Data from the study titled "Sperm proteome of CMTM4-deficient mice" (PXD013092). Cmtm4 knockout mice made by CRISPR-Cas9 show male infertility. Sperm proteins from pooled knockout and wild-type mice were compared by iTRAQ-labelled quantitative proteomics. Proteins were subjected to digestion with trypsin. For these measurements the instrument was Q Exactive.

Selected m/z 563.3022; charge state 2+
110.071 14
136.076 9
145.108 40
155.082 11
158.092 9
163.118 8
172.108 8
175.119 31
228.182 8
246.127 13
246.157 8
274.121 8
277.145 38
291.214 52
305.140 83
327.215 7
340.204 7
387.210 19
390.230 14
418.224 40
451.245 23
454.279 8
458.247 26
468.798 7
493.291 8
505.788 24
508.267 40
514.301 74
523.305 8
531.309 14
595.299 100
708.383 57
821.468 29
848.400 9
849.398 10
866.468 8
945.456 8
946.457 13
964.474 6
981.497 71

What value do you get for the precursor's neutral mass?
Using (m/z − 1.00728) × 2, the mass is 1124.590 Da.

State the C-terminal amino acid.
Lysine (K)

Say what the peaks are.
291.214 y(1) +K(+144.10), 451.245 y(2) +C(+57.02), 508.267 y(3) +G, 595.299 y(4) +S, 708.383 y(5) +I, 821.468 y(6) +I, 305.140 b(1) +(+144.10)-C(+57.02), 418.224 b(2) +I, 531.309 b(3) +I, 277.145 a(1), 390.230 a(2), 145.108 whole tag

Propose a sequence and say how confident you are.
{"(+144.10)-C(+57.02)IISGC(+57.02)K(+144.10)": "99%"}

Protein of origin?
Fibrous sheath-interacting protein 2 (Fsip2, A2ARZ3), residues 6202 to 6208.

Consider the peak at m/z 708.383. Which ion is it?
At m/z 708.383 the ion is y(5), which denotes the last 5 residues (ISGCK), charge 1+.

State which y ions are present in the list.
y1, y2, y3, y4, y5 and y6.

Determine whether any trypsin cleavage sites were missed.
Missed sites: 0.